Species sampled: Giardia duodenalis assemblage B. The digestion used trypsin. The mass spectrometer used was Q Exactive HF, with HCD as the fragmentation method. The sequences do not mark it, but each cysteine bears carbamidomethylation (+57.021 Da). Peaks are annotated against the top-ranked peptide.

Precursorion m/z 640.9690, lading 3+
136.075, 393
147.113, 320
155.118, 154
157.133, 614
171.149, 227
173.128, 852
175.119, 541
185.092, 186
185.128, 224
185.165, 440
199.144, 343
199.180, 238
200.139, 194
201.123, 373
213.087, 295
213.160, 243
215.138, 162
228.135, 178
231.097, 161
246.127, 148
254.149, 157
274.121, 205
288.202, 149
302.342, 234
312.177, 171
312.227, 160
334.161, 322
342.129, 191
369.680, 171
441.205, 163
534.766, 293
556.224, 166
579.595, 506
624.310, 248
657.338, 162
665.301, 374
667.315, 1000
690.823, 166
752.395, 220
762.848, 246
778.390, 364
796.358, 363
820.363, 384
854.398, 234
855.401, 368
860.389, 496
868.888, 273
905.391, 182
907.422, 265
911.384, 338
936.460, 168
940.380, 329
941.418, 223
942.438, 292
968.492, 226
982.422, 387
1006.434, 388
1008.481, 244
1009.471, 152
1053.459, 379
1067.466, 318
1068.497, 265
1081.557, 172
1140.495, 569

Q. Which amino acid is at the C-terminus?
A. The residue is arginine (R).

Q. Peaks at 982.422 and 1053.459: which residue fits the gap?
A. Observed 71.037, residue mass 71.037, matched to alanine (A).

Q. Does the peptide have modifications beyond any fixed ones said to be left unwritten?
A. No, there is none to report.

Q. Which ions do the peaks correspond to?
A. 175.119 y1 +R | 624.310 y5 | 796.358 y7 +GD | 911.384 y8 +D | 982.422 y9 +A | 1053.459 y10 +A | 762.848 y14²⁺ | 820.363 y15²⁺ +D | 868.888 y16²⁺ +P | 579.595 y16³⁺ | 185.128 b2 +AL | 690.823 b14-H2O²⁺ | 157.133 a2 | 342.129 PDE internal | 556.224 PDEVD internal | 136.075 Imm-Y

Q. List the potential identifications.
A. ALPDEVDKAADGDTNYAR (99%)